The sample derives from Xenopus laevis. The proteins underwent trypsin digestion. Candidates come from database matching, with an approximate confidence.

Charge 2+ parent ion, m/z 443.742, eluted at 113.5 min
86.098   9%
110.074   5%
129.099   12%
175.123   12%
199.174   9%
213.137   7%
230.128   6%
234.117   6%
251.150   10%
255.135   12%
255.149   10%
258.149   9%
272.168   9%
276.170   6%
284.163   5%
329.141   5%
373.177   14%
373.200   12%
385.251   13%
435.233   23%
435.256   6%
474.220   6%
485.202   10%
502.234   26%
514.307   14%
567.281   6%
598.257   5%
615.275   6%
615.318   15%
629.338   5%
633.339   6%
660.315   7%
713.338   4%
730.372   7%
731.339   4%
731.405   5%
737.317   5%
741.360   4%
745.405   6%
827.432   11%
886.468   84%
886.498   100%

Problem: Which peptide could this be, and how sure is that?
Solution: RTDELPR (high)

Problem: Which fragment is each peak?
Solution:
parent+: 886.468
b(4)+: 502.234
parent-NH3++: 435.233
b(5)+: 615.318
b(3)+: 373.177
y(4)+: 514.307
y(3)+: 385.251
y(1)+: 175.123
y(2)-NH3+: 255.149
b(4)-NH3+: 485.202
y(2)+: 272.168
L/I immonium: 86.098
b(2)+: 258.149
y(6)+: 730.372
y(5)+: 629.338
y(6)-NH3+: 713.338

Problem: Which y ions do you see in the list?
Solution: y1, y2, y3, y4, y5 and y6.

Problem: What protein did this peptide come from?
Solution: Fibronectin (fn1, Q91740), residues 2081 to 2087; it is shared, with other genes numbering 3.

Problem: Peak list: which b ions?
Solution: b2, b3, b4 and b5.

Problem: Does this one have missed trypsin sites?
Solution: missed=1; after R1.